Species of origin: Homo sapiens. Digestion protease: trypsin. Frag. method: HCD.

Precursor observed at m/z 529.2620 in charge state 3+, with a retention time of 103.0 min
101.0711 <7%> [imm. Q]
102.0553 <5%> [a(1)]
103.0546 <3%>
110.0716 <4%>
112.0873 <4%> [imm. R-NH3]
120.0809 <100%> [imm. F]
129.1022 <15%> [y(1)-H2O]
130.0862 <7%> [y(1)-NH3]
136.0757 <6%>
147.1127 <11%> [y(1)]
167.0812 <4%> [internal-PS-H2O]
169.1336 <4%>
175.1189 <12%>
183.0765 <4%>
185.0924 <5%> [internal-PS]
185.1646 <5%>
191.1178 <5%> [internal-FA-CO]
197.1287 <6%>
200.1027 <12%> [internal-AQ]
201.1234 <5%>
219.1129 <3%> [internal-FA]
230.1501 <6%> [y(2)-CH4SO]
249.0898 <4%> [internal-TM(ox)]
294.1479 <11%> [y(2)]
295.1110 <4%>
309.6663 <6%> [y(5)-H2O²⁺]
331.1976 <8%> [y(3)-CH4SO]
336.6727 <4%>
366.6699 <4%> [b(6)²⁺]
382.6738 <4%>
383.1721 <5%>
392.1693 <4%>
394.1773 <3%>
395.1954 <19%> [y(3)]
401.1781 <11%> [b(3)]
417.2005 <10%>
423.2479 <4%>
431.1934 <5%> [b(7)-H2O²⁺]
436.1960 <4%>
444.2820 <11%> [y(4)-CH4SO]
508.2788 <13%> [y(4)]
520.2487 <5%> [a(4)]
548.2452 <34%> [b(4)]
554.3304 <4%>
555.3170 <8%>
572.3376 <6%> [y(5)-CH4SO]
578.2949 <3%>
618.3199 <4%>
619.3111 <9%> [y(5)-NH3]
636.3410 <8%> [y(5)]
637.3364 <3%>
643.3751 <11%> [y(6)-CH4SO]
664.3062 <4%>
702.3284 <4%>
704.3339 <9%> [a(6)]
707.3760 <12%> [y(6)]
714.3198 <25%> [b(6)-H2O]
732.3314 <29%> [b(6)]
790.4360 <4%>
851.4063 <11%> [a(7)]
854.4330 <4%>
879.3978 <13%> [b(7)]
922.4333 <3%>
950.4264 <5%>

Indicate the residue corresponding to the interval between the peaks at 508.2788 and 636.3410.
The interval measures 128.0622 and matches glutamine (Q), residue mass 128.0586.

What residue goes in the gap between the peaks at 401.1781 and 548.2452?
For a gap of 147.0671, the match is phenylalanine (F), with residue mass 147.0684.

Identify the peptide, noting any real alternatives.
ERDFPSFAQLTM(ox)K
Certainty: near certain

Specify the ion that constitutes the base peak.
The peak at m/z 120.0809 is the ion imm. F, which here means the immonium ion of phenylalanine.

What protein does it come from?
Diphosphomevalonate decarboxylase (MVD, P53602), residues 246 to 258.

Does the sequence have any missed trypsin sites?
1 skipped, after R2.